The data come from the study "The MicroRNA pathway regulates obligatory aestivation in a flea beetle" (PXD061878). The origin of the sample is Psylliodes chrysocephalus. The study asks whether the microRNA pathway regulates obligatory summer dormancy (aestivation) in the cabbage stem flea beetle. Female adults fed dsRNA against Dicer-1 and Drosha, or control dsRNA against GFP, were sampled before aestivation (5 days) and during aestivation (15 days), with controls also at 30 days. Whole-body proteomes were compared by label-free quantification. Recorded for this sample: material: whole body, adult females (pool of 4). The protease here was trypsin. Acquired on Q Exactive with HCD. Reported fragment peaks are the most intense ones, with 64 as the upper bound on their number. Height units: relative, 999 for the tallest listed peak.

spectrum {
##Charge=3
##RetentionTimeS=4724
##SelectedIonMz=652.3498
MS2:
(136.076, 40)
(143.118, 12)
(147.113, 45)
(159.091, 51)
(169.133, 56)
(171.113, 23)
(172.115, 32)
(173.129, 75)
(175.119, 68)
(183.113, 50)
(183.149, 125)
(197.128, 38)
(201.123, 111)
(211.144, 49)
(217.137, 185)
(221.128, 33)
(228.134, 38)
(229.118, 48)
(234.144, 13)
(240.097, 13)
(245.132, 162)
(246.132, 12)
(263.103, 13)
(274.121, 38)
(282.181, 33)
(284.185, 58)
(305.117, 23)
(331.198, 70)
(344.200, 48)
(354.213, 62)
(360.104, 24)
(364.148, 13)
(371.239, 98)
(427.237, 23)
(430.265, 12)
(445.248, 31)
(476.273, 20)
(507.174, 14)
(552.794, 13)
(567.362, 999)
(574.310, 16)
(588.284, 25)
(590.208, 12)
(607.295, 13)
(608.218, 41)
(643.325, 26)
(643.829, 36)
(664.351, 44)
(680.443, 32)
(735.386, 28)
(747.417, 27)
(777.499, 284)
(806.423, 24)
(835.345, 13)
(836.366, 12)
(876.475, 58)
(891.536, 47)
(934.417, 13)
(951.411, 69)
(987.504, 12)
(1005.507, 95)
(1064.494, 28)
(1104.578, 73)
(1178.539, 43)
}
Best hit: MLVTFDEDLNPLPVPVR
How sure: 99%
Other contenders: none close
Mods: none
Chemical formula: C89H143N21O26S
Calculated mass: 1954.0234 Da
Mass error: +2.1 ppm
Cleavages seen: 10 of 16
Measured neutral mass: 1954.028 Da
Order taken from the database: M1-L2, F5-D8, P13-V14, P15-V16
Peak assignments:
m/z 169.133: internal PV-CO
m/z 173.129: internal VT-CO
m/z 175.119: y1
m/z 183.113: internal VT-H2O
m/z 183.149: internal PL-CO
m/z 197.128: internal PV
m/z 201.123: internal VT
m/z 211.144: internal PL
m/z 217.137: a2
m/z 228.134: internal LN
m/z 229.118: internal DL
m/z 245.132: b2
m/z 263.103: internal FD
m/z 284.185: y5^2
m/z 344.200: b3
m/z 354.213: y3-NH3
m/z 360.104: internal DED
m/z 364.148: internal TFD
m/z 371.239: y3
m/z 427.237: b4-H2O
m/z 445.248: b4
m/z 507.174: internal FDED
m/z 567.362: y5
m/z 574.310: b5-H2O
m/z 680.443: y6
m/z 777.499: y7
m/z 806.423: y14^2
m/z 891.536: y8
m/z 951.411: b8
m/z 1064.494: b9
m/z 1178.539: b10